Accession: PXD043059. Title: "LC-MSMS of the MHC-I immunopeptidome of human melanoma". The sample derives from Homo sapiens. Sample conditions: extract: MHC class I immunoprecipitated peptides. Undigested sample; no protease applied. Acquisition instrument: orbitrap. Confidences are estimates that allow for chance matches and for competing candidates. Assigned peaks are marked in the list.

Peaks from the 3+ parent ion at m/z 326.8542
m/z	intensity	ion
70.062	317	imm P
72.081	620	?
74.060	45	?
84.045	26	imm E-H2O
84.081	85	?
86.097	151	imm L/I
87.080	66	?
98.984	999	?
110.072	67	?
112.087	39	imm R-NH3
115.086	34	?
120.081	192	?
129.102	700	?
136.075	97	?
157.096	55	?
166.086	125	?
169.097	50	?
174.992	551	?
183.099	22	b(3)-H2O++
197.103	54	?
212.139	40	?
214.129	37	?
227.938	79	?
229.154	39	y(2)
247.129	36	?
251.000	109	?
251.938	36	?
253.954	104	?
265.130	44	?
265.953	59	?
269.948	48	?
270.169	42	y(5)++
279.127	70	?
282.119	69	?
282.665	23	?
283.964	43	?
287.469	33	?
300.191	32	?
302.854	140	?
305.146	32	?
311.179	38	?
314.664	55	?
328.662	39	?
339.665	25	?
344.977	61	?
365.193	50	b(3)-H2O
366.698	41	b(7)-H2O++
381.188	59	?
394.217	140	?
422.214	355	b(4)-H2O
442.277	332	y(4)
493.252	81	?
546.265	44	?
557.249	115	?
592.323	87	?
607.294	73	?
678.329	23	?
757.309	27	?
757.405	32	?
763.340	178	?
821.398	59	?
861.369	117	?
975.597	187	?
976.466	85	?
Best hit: EPRGPGRPL
P(correct): 90%
Theoretical neutral mass: 977.5407 Da
Cleavages seen: 3 of 8
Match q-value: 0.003